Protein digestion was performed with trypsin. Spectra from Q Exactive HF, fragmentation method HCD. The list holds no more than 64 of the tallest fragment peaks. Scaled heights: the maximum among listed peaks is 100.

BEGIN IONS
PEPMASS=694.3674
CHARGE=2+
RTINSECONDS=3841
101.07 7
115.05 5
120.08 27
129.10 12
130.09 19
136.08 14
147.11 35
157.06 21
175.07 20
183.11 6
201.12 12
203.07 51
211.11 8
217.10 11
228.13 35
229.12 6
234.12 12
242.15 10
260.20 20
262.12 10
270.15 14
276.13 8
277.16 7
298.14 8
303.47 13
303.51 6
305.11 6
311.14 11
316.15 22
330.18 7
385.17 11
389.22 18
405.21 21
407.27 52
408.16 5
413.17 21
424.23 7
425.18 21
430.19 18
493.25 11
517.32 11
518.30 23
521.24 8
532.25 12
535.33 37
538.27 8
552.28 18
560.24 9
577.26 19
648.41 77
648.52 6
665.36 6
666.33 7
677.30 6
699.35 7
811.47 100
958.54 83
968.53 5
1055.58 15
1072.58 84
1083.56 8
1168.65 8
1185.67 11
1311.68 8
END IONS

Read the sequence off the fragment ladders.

The neutral mass is 1386.720 Da for the 2+ precursor at m/z 694.3674.

Starting from water plus a proton (19.018), the y series reads from the C-terminus:
y1 147.11: +128.09 = K
y2 260.20: +113.09 = L/I
y3 407.27: +147.07 = F
y4 535.33: +128.06 = Q
y5 648.41: +113.08 = L/I
y6 811.47: +163.06 = Y
y7 958.54: +147.07 = F
y8 1072.58: +114.04 = N
y9 1185.67: +113.09 = L/I
MH+ exceeds the last y ion by 202.06, corresponding to a gap that fits D + S (order open)

Here is the b series, read from the N-terminus and starting from a proton (1.007):
b2 203.07: +202.06 = a gap that fits A + M, or C + V, or D + S (order open)
b3 316.15: +113.08 = L/I
b4 430.19: +114.04 = N
b5 577.26: +147.07 = F

These singly charged ions give only part of the sequence: [gap 202.06]LNFYLQFLK. Read L as L or I.

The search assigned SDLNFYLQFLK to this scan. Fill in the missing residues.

202.06 Da is SD, whose residues add up to 202.059.
Peptide mass: 1386.718 Da (calculated).

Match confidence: 0.99
Identified fragments:
y1 +K 147.11
y2 +L 260.20
y3 +F 407.27
y4 +Q 535.33
y5 +L 648.41
y6 +Y 811.47
y7 +F 958.54
y8 +N 1072.58
y9 +L 1185.67
b2 +SD 203.07
b3 +L 316.15
b4 +N 430.19
b5 +F 577.26
y1-H2O 129.10
y1-NH3 130.09
y4-H2O 517.32
y4-NH3 518.30
y9-NH3 1168.65
b3-H2O 298.14
b4-NH3 413.17
b5-NH3 560.24
a2 175.07
DL-CO internal 201.12
LN internal 228.13
DL internal 229.12
NF-CO internal 234.12
LQ internal 242.15
NF internal 262.12
QF internal 276.13
YL internal 277.16
FY internal 311.14
LQF internal 389.22
YLQ internal 405.21
FYL internal 424.23
NFY internal 425.18
LNFY internal 538.27
FYLQ internal 552.28
imm. Q 101.07
imm. F 120.08
imm. Y 136.08